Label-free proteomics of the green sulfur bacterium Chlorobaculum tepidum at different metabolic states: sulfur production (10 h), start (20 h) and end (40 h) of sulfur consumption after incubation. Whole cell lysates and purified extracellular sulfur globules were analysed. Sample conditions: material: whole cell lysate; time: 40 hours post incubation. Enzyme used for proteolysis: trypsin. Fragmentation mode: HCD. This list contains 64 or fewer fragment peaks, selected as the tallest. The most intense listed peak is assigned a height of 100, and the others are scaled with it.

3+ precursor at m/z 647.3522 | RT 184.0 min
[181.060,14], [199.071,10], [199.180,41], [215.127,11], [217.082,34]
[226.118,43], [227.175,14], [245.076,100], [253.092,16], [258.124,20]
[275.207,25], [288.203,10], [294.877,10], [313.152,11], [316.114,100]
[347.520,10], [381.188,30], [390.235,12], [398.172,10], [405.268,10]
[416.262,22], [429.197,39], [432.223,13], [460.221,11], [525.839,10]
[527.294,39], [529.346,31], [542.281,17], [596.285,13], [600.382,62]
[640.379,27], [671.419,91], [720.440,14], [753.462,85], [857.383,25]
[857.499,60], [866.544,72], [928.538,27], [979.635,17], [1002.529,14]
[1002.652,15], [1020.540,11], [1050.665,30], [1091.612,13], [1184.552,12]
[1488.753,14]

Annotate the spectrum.
| m/z | ion |
|---|---|
| 288.20 | y2 |
| 416.26 | y3 |
| 529.35 | y4 |
| 600.38 | y5 |
| 671.42 | y6 |
| 857.50 | y7 |
| 928.54 | y8 |
| 1488.75 | y12 |
| 227.18 | b2 |
| 199.18 | a2 |
| 313.15 | int. PQS |
| 398.17 | int. SFY |
| 460.22 | int. PQSF |

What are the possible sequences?
LIPQSFYYAWAALQLR
Confidence: 99%

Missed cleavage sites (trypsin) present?
It has none.

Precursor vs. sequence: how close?
Calculated m/z 647.3525 implies an error of -0.4 ppm.

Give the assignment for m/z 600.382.
That peak, m/z 600.382, is y5: the last 5 residues (ALQLR), charge 1+.

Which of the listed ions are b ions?
b2.